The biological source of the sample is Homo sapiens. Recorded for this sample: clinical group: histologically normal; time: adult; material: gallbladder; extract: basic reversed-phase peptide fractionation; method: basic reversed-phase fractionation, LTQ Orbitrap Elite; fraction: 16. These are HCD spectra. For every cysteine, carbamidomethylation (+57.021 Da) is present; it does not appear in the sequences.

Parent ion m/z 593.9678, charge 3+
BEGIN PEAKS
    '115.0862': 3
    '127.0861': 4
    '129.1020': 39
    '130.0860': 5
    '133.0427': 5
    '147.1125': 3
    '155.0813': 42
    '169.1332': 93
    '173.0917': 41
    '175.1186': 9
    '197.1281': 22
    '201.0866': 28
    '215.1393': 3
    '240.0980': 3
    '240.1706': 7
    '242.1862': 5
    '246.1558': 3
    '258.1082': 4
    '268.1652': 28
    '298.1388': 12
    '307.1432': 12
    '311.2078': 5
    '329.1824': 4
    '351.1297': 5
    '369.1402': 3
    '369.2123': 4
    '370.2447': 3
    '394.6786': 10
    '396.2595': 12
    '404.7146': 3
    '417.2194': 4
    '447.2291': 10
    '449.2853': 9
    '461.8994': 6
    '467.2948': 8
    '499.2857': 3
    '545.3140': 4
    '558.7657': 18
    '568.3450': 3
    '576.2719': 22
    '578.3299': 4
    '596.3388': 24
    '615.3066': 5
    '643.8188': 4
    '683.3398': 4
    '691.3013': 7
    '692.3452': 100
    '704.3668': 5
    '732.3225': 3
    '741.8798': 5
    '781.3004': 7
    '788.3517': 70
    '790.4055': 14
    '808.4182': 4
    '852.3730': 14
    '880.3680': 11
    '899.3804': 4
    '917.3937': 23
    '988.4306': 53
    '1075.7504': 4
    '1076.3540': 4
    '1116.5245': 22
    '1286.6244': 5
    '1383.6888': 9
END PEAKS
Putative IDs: {"AEPVPGIKAEPDESNAR": "confident"}
Formula: C75H122N22O28; Precursor error: +0.9 ppm; Intensity explained: 80%; Bonds covered: 14 of 16; Residues whose order the peaks leave open: A1-E2, S14-N15
Fragment ions:
127.09 → int(PG-CO)
155.08 → int(PG)
169.13 → int(PV-CO)
173.09 → a2
175.12 → y1
197.13 → int(PV)
201.09 → b2
242.19 → int(IK)
246.16 → y2
268.17 → int(PGI)
298.14 → b3
329.18 → int(KAE)
370.24 → int(GIKA)
394.68 → y7^2+
396.26 → int(PGIK)
447.23 → y4
467.29 → int(PGIKA)
558.77 → y10^2+
576.27 → y5
596.34 → int(PGIKAE)
615.31 → y11^2+
643.82 → y12^2+
683.34 → y13-H2O^2+
691.30 → y6
692.35 → y13^2+
741.88 → y14^2+
788.35 → y7
790.41 → y15^2+
899.38 → y8-H2O
917.39 → y8
988.43 → y9
1116.52 → y10
1286.62 → y12
1383.69 → y13